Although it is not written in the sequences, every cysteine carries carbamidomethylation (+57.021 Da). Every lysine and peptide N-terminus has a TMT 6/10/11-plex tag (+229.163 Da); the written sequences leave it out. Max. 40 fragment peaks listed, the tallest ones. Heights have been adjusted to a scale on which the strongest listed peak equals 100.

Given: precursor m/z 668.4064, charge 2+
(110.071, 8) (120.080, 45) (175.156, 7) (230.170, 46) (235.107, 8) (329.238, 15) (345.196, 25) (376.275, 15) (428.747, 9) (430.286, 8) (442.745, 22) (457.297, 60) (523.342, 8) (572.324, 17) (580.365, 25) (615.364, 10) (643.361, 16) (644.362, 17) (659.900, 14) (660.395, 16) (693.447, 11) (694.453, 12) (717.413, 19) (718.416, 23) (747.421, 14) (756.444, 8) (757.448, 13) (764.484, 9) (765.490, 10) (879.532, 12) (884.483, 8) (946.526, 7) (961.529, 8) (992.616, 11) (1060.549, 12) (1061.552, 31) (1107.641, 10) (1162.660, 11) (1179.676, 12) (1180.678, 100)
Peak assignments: 376.275 = y1, 523.342 = y2, 580.365 = y3, 693.447 = y4, 764.484 = y5, 345.196 = b1, 572.324 = b3, 643.361 = b4, 756.444 = b5, 430.286 = a2, 615.364 = a4, 120.080 = Imm-F, 230.170 = tag ion
Peptide matches: {"DLNALGFK": 0.99}
Chemical formula: C56[13C]8H104N12[15N]2O16 | Intensity explained: 33% | Cleavages seen: 6 of 7 | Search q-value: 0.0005 | Protein's organism: Felis catus | Precursor neutral mass: 1334.798 Da

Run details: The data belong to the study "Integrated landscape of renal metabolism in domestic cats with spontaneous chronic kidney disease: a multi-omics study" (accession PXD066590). Origin (species): Felis catus. Conditions of this sample: material: kidney medulla. Digestion enzyme: trypsin. The instrument used was Orbitrap Fusion Lumos.